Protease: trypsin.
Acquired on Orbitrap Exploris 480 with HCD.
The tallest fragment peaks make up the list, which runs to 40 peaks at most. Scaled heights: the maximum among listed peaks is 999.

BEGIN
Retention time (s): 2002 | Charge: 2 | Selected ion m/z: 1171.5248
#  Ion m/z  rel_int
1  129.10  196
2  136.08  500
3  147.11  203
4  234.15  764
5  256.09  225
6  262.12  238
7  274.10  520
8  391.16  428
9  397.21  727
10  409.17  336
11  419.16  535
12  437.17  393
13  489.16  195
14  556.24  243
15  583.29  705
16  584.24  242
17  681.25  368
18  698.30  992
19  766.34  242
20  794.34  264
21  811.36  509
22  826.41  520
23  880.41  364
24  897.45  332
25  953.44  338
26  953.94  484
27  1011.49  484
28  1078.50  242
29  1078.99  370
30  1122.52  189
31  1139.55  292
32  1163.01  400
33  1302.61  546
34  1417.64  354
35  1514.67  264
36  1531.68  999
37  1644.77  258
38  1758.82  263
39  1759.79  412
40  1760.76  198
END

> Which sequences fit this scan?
{"ADSYFNINDYQNAKDWYSK": 0.99}

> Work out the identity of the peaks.
1531.68 (y12), 234.15 (y2), 397.21 (y3), 583.29 (y4), 1302.61 (y10), 419.16 (b4-H2O), 274.10 (b3), 826.41 (y6), 811.36 (b7), 136.08 (immonium Y), 953.94 (y15++ iso1), 1011.49 (y8), 1163.01 (precursor-NH3++), 437.17 (b4), 681.25 (b6-NH3), 1417.64 (y11), 953.44 (y15++), 409.17 (a4), 897.45 (y7), 1139.55 (y9), 1514.67 (y12-NH3), 794.34 (b7-NH3), 1758.82 (y14), 1644.77 (y13), 556.24 (a5), 766.34 (y12++), 584.24 (b5), 262.12 (internal-FN), 256.09 (b3-H2O), 147.11 (y1), 129.10 (y1-H2O), 1122.52 (y9-NH3)

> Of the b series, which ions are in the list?
b3, b4, b5 and b7.

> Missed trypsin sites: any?
1, on the C-terminal side of K14.

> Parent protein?
OmpA/MotB domain protein (Celly_3258, F0RF59, Cellulophaga lytica), residues 60 to 78.

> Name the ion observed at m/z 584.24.
Identity of m/z 584.24: b5 - the first 5 residues (ADSYF), charge 1+.